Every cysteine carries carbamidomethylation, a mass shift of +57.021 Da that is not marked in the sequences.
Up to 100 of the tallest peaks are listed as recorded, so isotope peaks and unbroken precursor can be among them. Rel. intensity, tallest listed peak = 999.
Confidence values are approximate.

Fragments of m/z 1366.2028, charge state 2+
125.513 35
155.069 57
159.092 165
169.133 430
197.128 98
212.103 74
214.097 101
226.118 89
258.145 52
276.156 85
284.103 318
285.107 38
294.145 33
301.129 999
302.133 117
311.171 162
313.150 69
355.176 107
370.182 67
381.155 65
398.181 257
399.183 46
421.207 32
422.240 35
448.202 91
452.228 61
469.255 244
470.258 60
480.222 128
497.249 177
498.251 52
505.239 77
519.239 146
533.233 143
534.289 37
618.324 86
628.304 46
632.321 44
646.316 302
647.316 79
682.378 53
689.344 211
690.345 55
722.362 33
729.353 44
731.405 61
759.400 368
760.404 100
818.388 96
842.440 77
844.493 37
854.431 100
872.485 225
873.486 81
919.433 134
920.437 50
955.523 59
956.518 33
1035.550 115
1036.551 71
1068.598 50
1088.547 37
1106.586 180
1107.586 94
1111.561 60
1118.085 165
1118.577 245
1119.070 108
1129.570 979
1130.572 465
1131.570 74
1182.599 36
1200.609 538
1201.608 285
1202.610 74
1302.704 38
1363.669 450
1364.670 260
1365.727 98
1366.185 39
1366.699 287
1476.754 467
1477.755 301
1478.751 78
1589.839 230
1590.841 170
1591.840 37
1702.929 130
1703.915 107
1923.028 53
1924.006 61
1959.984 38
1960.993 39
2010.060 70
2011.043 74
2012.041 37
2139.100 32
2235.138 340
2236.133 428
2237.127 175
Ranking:
* WNPVPGASGYLILYAPLTEGLAGDEK - 0.99
Modified residues: none; Matched intensity: 75%; Cleavages seen: 18 of 25; From protein: Collagen alpha-1(XIV) chain (COL14A1, E1BA17); Precursor neutral mass: 2730.391 Da; Order taken from the database: W1-N2, P5-A7, G9-Y10, P16-L17, G23-D24, E25-K26
Labelled peaks: 159.092 (immonium W); 169.133 (int(PV-CO)); 197.128 (int(PV)); 212.103 (int(NP)); 226.118 (int(PGA)); 258.145 (y2-H2O); 276.156 (y2); 284.103 (b2-NH3); 285.107 (b2-NH3+i); 301.129 (b2); 302.133 (b2+i); 311.171 (int(NPV)); 313.150 (int(PGAS)); 370.182 (a3); 381.155 (b3-NH3); 398.181 (b3); 399.183 (b3+i); 421.207 (int(SGYL)); 422.240 (int(PVPGA)); 448.202 (y4); 469.255 (a4); 470.258 (a4+i); 480.222 (b4-NH3); 497.249 (b4); 498.251 (int(PLTEG)); 519.239 (y5); 533.233 (int(PGASGY)); 632.321 (y6); 689.344 (y7); 690.345 (y7+i); 722.362 (b7); 818.388 (y8); 919.433 (y9); 920.437 (y9+i); 1111.561 (y11-H2O); 1118.085 (y22²⁺); 1118.577 (y22²⁺+i); 1119.070 (y22²⁺+2i); 1129.570 (y11); 1130.572 (y11+i); 1131.570 (y11+2i); 1182.599 (y12-H2O); 1200.609 (y12); 1201.608 (y12+i); 1202.610 (y12+2i); 1363.669 (y13); 1364.670 (y13+i); 1476.754 (y14); 1477.755 (y14+i); 1478.751 (y14+2i); 1589.839 (y15); 1590.841 (y15+i); 1591.840 (y15+2i); 1702.929 (y16); 1923.028 (y18); 2010.060 (y19); 2235.138 (y22); 2236.133 (y22+i); 2237.127 (y22+2i)

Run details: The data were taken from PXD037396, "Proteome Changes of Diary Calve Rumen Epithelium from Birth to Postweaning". The sample material stems from Bos taurus. Sample conditions: strain: Holstein; material: rumen epithelium. Proteins were digested with trypsin. Tandem mass spectra were obtained on Q Exactive HF by means of HCD fragmentation.